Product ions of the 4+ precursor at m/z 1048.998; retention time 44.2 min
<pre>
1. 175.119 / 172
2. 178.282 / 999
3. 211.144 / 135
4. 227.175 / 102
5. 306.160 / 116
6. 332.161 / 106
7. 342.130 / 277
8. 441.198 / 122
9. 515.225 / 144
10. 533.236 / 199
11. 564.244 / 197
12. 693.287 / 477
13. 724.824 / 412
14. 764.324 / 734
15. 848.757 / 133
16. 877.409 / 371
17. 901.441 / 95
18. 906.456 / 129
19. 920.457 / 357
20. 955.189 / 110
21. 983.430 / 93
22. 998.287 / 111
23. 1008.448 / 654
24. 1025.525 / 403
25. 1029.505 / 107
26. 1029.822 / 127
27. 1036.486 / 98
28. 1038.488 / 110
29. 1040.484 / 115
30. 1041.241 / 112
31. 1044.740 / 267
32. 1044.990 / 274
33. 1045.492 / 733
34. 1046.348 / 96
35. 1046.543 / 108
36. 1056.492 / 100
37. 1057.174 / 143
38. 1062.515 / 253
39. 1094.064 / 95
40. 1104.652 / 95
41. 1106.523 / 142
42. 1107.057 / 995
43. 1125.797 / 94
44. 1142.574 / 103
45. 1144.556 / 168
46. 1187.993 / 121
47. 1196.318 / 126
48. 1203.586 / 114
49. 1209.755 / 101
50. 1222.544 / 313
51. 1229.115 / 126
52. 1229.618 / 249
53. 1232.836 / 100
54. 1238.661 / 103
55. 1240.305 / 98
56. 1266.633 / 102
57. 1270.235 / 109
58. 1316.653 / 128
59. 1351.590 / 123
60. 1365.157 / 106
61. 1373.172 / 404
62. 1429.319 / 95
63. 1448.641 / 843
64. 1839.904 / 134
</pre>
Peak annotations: 175.12 = y1 +R, 306.16 = y2 +M, 564.24 = y4 +EE, 693.29 = y5 +E, 764.32 = y6 +A, 877.41 = y7 +L, 1008.45 = y8 +M, 1222.54 = y10 +DV, 1351.59 = y11 +E, 1448.64 = y12 +P, 724.82 = y12++, 901.44 = b8, 1029.51 = b9 +Q, 1142.57 = b10 +I, 1839.90 = b17, 920.46 = b17++, 1025.53 = b19++ +PI, 1107.06 = b20++ +Y, 1229.12 = b22++ +PF, 848.76 = b23+++ +S, 1373.17 = b25++ +SN, 1062.52 = b29+++, 1044.74 = precursor-NH3++++, 211.14 = PI internal, 332.16 = PFS internal, 342.13 = PED internal, 441.20 = PEDV internal, 533.24 = PFSSN internal, 1044.99 = precursor-NH3++++ M+1, 1229.62 = b22++ M+1
Match: GKDINPEFQIGAM[+15.9949]VSHVPIYPFSSNPEDVMLAEEEMR
ID confidence: 0.99
PTMs: oxidation on M13; Calculated mass: 4191.9592 Da; Bond coverage: 18 of 36; Protein's organism: Bacillus subtilis

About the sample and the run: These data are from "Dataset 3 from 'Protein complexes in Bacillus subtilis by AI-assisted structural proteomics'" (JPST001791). Organism: Bacillus subtilis subsp. subtilis str. 168. The sample: strain: 168; material: cells, soluble proteome; treatment: in-cell crosslinking with DSSO; extract: crosslinked peptides enriched by cation exchange and size exclusion chromatography. The protein sample was treated with trypsin for digestion. Mass spectrometer: Orbitrap Fusion Lumos.